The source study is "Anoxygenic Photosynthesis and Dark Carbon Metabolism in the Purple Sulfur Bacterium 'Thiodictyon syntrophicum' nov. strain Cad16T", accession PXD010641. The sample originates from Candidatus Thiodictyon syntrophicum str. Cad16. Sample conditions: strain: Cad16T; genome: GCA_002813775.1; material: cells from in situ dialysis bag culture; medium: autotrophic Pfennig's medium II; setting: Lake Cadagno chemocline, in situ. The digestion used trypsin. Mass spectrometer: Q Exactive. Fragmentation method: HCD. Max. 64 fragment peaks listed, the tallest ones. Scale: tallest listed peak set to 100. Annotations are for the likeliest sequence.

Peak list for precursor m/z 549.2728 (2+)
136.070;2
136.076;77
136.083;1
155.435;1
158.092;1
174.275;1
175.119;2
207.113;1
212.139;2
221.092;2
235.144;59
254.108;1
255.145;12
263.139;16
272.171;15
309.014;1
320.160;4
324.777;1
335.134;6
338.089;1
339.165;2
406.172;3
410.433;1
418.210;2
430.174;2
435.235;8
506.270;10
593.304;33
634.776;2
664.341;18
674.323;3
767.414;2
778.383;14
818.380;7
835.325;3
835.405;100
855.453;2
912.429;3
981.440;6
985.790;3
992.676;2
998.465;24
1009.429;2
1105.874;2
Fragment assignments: 136.076: immonium Y, 158.092: y1-17, 175.119: y1, 221.092: int(YG), 235.144: a2, 255.145: y2-17, 263.139: b2, 272.171: y2, 320.160: b3, 335.134: int(YGN), 406.172: int(YGNA), 418.210: y8^2+, 435.235: y3, 506.270: y4, 593.304: y5, 664.341: y6, 778.383: y7, 818.380: y8-17, 835.405: y8, 981.440: y9-17, 998.465: y9
Peptide call: VYGNASAYPR (secure, 99%)
Molecular formula: C49H72N14O15
Calculated monoisotopic mass: 1096.5302 Da
Matched intensity: 91%
Bond coverage: 9 of 9
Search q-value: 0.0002
Species: Candidatus Thiodictyon
Stretches of unproven order: none